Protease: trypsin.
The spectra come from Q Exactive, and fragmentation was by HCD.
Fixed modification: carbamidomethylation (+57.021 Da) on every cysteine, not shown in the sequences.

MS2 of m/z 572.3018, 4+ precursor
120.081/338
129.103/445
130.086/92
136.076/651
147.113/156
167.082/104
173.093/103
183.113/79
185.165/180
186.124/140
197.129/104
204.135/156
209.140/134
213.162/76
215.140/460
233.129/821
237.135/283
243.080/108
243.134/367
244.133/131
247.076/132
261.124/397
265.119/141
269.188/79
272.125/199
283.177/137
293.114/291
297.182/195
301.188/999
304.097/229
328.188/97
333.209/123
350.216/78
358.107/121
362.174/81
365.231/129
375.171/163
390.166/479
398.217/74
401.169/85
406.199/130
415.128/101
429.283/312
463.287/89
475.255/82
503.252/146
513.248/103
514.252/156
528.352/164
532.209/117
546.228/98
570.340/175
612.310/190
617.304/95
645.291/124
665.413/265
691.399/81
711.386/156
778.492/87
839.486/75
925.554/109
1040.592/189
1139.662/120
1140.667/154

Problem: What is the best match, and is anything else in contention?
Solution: IEMDGVPYEIVDFLHVKPGK (prob. 99%)

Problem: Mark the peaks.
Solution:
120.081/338 [imm(F)]
129.103/445 [y1-18]
130.086/92 [y1-17]
136.076/651 [imm(Y)]
147.113/156 [y1]
167.082/104 [unknown]
173.093/103 [unknown]
183.113/79 [unknown]
185.165/180 [internal IV-28]
186.124/140 [y2-18]
197.129/104 [internal VP]
204.135/156 [y2]
209.140/134 [internal HV-28]
213.162/76 [internal IV]
215.140/460 [a2]
233.129/821 [internal PY-28]
237.135/283 [internal HV]
243.080/108 [unknown]
243.134/367 [b2]
244.133/131 [unknown]
247.076/132 [internal MD]
261.124/397 [internal PY]
265.119/141 [internal YE-28]
269.188/79 [unknown]
272.125/199 [internal DGV]
283.177/137 [y3-18]
293.114/291 [internal YE]
297.182/195 [unknown]
301.188/999 [y3]
304.097/229 [internal MDG]
328.188/97 [internal IVD]
333.209/123 [y6(2+)]
350.216/78 [unknown]
358.107/121 [unknown]
362.174/81 [internal VDF]
365.231/129 [internal HVK]
375.171/163 [unknown]
390.166/479 [internal PYE]
398.217/74 [unknown]
401.169/85 [unknown]
406.199/130 [internal YEI]
415.128/101 [unknown]
429.283/312 [y4]
463.287/89 [y8(2+)]
475.255/82 [internal IVDF]
503.252/146 [internal PYEI]
513.248/103 [internal DFLH]
514.252/156 [unknown]
528.352/164 [y5]
532.209/117 [unknown]
546.228/98 [b5]
570.340/175 [y10(2+)]
612.310/190 [unknown]
617.304/95 [unknown]
645.291/124 [b6]
665.413/265 [y6]
691.399/81 [y12(2+)]
711.386/156 [unknown]
778.492/87 [y7]
839.486/75 [unknown]
925.554/109 [y8]
1040.592/189 [y9]
1139.662/120 [y10]
1140.667/154 [y10 13C]

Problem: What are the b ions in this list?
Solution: b2, b5 and b6.